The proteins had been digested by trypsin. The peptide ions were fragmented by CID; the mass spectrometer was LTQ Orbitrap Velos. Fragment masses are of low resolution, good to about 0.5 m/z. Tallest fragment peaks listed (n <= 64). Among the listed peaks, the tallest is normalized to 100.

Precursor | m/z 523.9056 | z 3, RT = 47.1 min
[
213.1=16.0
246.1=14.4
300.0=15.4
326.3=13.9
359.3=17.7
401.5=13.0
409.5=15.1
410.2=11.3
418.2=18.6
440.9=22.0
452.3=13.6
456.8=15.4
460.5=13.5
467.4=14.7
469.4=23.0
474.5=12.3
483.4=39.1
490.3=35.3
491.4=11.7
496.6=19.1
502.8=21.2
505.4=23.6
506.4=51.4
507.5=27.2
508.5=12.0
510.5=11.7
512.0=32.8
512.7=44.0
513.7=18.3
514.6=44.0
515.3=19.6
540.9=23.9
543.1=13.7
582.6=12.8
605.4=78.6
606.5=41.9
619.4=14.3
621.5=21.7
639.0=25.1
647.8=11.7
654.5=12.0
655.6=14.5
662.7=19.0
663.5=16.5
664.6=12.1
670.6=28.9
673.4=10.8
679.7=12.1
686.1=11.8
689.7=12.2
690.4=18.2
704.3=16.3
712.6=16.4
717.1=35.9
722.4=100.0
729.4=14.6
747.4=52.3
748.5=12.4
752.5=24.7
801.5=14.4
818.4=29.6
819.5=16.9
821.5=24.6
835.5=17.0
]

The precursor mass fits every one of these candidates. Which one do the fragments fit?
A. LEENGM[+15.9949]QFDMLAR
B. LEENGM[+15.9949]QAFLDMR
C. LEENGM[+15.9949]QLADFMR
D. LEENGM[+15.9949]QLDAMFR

Pick A, LEENGM[+15.9949]QFDMLAR. b and y ions that find a matching peak: 11 for A, 7 for B, 8 for C and 8 for D.

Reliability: 0.99
Explained peaks:
  246.1 y2
  359.3 y3
  440.9 y7++
  483.4 b8++
  490.3 y4
  491.4 y4 iso1
  514.6 y8++
  540.9 b9++
  605.4 y5
  690.4 b6
  752.5 y6
  818.4 b7
  819.5 b7 iso1